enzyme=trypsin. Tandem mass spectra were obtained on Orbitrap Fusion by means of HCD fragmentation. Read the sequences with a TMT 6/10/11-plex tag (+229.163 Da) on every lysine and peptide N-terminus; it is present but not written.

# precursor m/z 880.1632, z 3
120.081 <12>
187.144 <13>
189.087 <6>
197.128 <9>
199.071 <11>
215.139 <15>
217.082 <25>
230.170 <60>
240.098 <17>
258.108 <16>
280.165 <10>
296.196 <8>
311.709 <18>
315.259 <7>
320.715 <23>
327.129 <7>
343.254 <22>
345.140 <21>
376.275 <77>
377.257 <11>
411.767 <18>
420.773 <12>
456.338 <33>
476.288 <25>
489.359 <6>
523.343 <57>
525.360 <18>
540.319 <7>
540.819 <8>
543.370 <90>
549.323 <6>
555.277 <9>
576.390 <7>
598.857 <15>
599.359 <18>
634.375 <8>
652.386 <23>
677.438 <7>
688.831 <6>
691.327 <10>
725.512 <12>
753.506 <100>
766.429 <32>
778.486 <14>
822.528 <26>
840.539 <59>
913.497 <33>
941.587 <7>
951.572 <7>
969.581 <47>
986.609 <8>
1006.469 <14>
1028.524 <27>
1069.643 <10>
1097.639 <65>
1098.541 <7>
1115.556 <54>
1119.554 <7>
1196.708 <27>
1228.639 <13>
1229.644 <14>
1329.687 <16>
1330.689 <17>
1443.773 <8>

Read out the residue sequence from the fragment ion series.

The precursor's neutral mass is 2637.468 Da, given m/z 880.1632 and charge 3+.

The y ladder begins at 19.018 (water plus a proton) and is read from the C-terminus:
y1 376.275: +357.257 = K(+229.16)
y2 523.343: +147.068 = F
y3 652.386: +129.043 = E
y4 766.429: +114.043 = N
y5 913.497: +147.068 = F
y6 1028.524: +115.027 = D
y7 1115.556: +87.032 = S
y8 1228.639: +113.083 = L/I
y9 1329.687: +101.048 = T
Subtract the last y ion from the whole peptide (MH+): 1308.79 = a gap (residues unknown)

b ions: N-terminus first, starting mass one proton (1.007):
b1 343.254: +342.247 = L/I with the terminal +229.16
b2 456.338: +113.084 = L/I
b3 543.370: +87.032 = S
b5 753.506: +210.136 = a gap that may be L/I + P (this step gives no order)
b6 840.539: +87.033 = S
b7 969.581: +129.042 = E
b8 1097.639: +128.058 = Q
b9 1196.708: +99.069 = V

Joining the ladders at b 1196.708 and y 1329.687: 113.09 = L/I

Reading, N- to C-terminus: LLS[gap 210.136]SEQVLTLSDFNEFK (unresolved stretches are given as masses). I and L are not distinguished.

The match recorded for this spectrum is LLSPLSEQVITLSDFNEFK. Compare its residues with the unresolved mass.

Gap 210.136 -> PL (210.137)
Total: 2637.467 Da calculated, 2637.468 Da from the precursor.

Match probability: 99%
Peak annotations: 376.275 y(1); 523.343 y(2); 652.386 y(3); 766.429 y(4); 913.497 y(5); 1028.524 y(6); 1115.556 y(7); 1228.639 y(8); 1329.687 y(9); 343.254 b(1); 456.338 b(2); 543.370 b(3); 753.506 b(5); 840.539 b(6); 969.581 b(7); 1097.639 b(8); 1196.708 b(9); 634.375 y(3)-H2O; 525.360 b(3)-H2O; 822.528 b(6)-H2O; 951.572 b(7)-H2O; 315.259 a(1); 725.512 a(5); 941.587 a(7); 1069.643 a(8); 187.144 internal IT-CO; 189.087 internal SE-CO; 197.128 internal IT-H2O; 199.071 internal SE-H2O; 215.139 internal IT; 217.082 internal SE; 240.098 internal EQ-H2O; 258.108 internal EQ; 327.129 internal SEQ-H2O; 345.140 internal SEQ; 555.277 internal PLSEQ; 120.081 F immonium; 230.170 whole tag; 1229.644 y(8) M+1; 1330.689 y(9) M+1
Further peaks fit a co-eluting peptide: M(+15.99)EGQLSDLQEALTSITTSLK [z=3] - 489.359 y(2); 576.390 y(3); 677.438 y(4); 691.327 b(4); 778.486 y(5); 1006.469 b(7); 1119.554 b(8)